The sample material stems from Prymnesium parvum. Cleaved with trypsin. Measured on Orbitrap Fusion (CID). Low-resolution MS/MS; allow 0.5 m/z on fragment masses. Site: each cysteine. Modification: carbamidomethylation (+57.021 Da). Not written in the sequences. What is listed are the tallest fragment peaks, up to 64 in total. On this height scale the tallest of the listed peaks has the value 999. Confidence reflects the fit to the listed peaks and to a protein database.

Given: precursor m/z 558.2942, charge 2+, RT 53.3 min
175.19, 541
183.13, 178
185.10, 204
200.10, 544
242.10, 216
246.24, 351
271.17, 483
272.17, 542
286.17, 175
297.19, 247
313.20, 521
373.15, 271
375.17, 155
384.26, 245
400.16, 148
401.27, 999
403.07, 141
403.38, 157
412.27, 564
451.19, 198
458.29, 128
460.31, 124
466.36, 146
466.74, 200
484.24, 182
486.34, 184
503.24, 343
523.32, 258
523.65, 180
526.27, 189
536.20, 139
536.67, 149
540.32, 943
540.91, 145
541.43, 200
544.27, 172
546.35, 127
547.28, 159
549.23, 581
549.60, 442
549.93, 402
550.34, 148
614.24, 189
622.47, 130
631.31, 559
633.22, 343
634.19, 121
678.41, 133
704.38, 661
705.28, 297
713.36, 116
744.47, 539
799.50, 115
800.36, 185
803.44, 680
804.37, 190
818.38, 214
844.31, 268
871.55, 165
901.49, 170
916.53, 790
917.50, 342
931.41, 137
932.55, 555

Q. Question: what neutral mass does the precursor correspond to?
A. Result 1114.574 Da; calc: (m/z − 1.00728) × 2.

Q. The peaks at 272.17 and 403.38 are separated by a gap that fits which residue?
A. Between the peaks lies a gap of 131.21, matching methionine (M), for which the residue mass is 131.04.

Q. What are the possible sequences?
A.
1. AQLVAETMPR (99%)

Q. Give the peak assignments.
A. 175.19 is y1, 183.13 is b2-NH3, 200.10 is b2, 272.17 is y2, 313.20 is b3, 384.26 is a4, 403.38 is y3, 412.27 is b4, 466.36 is b5-NH3, 549.23 is p-H2O 2+, 633.22 is y5, 634.19 is y5 isotope, 704.38 is y6, 705.28 is y6 isotope, 713.36 is b7, 803.44 is y7, 804.37 is y7 isotope, 916.53 is y8, 917.50 is y8 isotope